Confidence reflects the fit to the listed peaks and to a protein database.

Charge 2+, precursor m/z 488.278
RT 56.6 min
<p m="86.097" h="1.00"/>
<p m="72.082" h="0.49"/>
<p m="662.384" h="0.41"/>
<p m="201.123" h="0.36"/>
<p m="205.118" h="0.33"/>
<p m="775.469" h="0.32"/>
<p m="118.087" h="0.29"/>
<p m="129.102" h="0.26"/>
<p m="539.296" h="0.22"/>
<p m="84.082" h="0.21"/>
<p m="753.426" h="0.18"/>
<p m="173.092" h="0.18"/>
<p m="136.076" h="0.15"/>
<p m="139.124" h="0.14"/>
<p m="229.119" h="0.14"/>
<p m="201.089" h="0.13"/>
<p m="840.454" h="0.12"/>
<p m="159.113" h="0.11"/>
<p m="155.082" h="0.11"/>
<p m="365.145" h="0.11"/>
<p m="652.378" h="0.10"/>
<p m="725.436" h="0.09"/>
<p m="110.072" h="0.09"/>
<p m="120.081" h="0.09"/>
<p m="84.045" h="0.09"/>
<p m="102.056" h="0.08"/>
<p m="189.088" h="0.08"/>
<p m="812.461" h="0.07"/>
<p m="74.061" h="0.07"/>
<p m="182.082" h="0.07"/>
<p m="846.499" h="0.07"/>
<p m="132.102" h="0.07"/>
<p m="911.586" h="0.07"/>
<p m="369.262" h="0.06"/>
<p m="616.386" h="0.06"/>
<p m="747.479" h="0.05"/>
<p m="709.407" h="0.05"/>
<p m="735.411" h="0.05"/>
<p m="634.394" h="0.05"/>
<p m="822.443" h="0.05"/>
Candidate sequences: {"EALSRITSV": "99%"}
Modifications: none
Molecular formula: C41H74N12O15
Explained intensity: 68%
Bond coverage: 5 of 8
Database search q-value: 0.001
From protein: N-acetylgalactosamine-6-sulfatase (GALNS, P34059)
Protein positions: 463-471
Observed mass: 974.541 Da
Order not fixed by the main ion series: S4-T7
Marked peaks:
<p m="86.097" h="1.00"/> = immonium L/I
<p m="72.082" h="0.49"/> = immonium V
<p m="662.384" h="0.41"/> = y6
<p m="201.123" h="0.36"/> = internal LS
<p m="205.118" h="0.33"/> = y2
<p m="775.469" h="0.32"/> = y7
<p m="118.087" h="0.29"/> = y1
<p m="129.102" h="0.26"/> = ?
<p m="539.296" h="0.22"/> = b5-H2O
<p m="84.082" h="0.21"/> = ?
<p m="753.426" h="0.18"/> = b7-H2O
<p m="173.092" h="0.18"/> = a2
<p m="136.076" h="0.15"/> = ?
<p m="139.124" h="0.14"/> = ?
<p m="229.119" h="0.14"/> = ?
<p m="201.089" h="0.13"/> = b2
<p m="840.454" h="0.12"/> = b8-H2O
<p m="159.113" h="0.11"/> = ?
<p m="155.082" h="0.11"/> = ?
<p m="365.145" h="0.11"/> = ?
<p m="652.378" h="0.10"/> = b6-H2O
<p m="725.436" h="0.09"/> = ?
<p m="110.072" h="0.09"/> = ?
<p m="120.081" h="0.09"/> = ?
<p m="84.045" h="0.09"/> = immonium E-H2O
<p m="102.056" h="0.08"/> = a1
<p m="189.088" h="0.08"/> = internal TS
<p m="812.461" h="0.07"/> = ?
<p m="74.061" h="0.07"/> = immonium T
<p m="182.082" h="0.07"/> = ?
<p m="846.499" h="0.07"/> = y8
<p m="132.102" h="0.07"/> = ?
<p m="911.586" h="0.07"/> = ?
<p m="369.262" h="0.06"/> = ?
<p m="616.386" h="0.06"/> = ?
<p m="747.479" h="0.05"/> = ?
<p m="709.407" h="0.05"/> = ?
<p m="735.411" h="0.05"/> = ?
<p m="634.394" h="0.05"/> = ?
<p m="822.443" h="0.05"/> = ?

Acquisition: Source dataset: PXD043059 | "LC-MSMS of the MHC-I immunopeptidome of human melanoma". The sample analysed here came from Homo sapiens. Conditions of this sample: extract: MHC class I immunoprecipitated peptides. Digestion: none; peptides measured without protease treatment. Run on orbitrap.